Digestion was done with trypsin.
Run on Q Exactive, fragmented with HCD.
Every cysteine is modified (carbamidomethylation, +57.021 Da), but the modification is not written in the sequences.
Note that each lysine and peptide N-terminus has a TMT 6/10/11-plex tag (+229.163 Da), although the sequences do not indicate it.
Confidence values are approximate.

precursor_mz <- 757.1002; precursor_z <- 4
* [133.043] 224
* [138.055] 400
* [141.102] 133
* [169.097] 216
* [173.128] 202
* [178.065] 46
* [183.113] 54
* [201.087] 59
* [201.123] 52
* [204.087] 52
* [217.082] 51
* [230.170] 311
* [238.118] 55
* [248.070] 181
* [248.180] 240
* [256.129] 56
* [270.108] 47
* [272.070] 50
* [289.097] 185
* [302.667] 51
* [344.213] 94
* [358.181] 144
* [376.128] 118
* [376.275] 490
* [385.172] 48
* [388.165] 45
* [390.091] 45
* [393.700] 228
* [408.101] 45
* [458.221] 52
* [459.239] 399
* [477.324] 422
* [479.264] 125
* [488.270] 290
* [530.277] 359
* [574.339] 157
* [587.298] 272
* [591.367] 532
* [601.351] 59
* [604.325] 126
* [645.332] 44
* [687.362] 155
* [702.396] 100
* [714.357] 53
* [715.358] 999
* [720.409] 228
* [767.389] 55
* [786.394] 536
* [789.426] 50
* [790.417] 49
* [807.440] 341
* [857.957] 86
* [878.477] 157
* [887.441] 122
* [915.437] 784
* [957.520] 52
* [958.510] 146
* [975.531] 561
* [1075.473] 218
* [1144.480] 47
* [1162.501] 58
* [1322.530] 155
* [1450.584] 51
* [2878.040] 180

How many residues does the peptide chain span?
Number of residues: 24.

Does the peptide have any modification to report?
No, none to report.

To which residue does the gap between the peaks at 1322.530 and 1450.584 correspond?
Subtraction gives 128.054, which matches the residue mass of glutamine (Q) (128.059).

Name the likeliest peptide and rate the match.
1. NDAGQAECSCQVTVDDAPASENTK | very strong

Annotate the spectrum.
imm(C(cam)) = 133.043; AP-CO internal = 141.102; AP internal = 169.097; VT-CO internal = 173.128; VT-H2O internal = 183.113; AE internal = 201.087; VT internal = 201.123; SE internal = 217.082; intact tag = 230.170; PAS-H2O internal = 238.118; CS internal = 248.070; PAS internal = 256.129; CQ internal = 289.097; b1 = 344.213; SCQ internal = 376.128; y1 = 376.275; PASE internal = 385.172; CQV internal = 388.165; CSC-H2O internal = 390.091; CSC internal = 408.101; b2 = 459.239; y2 = 477.324; y7-H2O^2 = 479.264; y7^2 = 488.270; b3 = 530.277; y3-NH3 = 574.339; b4 = 587.298; y3 = 591.367; a5 = 687.362; y4-H2O = 702.396; b5 = 715.358; y4 = 720.409; b6 = 786.394; y5-H2O = 789.426; y5-NH3 = 790.417; y5 = 807.440; y6 = 878.477; a7 = 887.441; b7 = 915.437; y7-H2O = 957.520; y7-NH3 = 958.510; y7 = 975.531; b8 = 1075.473; b9-H2O = 1144.480; b9 = 1162.501; b10 = 1322.530; b11 = 1450.584

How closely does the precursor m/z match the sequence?
Error -3.0 ppm vs. calculated m/z 757.1024.

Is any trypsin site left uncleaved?
Missed sites: 0.

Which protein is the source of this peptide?
Myosin light chain kinase, smooth muscle (MYLK, Q15746), residues 1174 to 1197.

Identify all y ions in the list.
y1, y2, y3, y4, y5, y6 and y7.